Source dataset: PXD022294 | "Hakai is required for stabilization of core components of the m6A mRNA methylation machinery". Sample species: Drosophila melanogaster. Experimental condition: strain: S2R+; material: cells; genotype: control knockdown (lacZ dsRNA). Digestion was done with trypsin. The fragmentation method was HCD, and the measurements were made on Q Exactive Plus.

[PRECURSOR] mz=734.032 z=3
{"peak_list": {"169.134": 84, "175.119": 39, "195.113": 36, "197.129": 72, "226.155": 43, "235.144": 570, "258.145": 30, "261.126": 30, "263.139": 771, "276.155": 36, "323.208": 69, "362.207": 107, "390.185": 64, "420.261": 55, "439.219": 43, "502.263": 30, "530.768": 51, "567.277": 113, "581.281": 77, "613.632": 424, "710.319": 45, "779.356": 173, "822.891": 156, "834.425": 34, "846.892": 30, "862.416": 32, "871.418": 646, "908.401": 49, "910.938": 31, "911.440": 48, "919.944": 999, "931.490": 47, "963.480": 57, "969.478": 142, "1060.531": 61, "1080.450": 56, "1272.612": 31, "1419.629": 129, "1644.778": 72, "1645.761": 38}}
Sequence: YVVPPPKPLEGDEPDGAYEK (0.99)
Monoisotopic mass: 2199.0736 Da
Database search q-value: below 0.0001
Observed mass: 2199.074 Da
Peak annotations: y17 2+ = 919.944, b2 = 263.139, y16 2+ = 871.418, a2 = 235.144, y17 3+ = 613.632, y7 = 779.356, y15 2+ = 822.891, y18 2+ = 969.478, y13 = 1419.629, y5 = 567.277, b3 = 362.207, int. VP-CO = 169.134, y15 = 1644.778, int. VP = 197.129, int. PPK = 323.208, y7 2+ = 390.185, y10 = 1080.450, int. PPPK = 420.261, y8 = 908.401, y17-H2O 2+ isotope = 911.440, y13 2+ = 710.319, int. PK = 226.155, y3 = 439.219, int. PP = 195.113, y2 = 276.155, y16-H2O 2+ = 862.416, y17-H2O 2+ = 910.938, y2-H2O = 258.145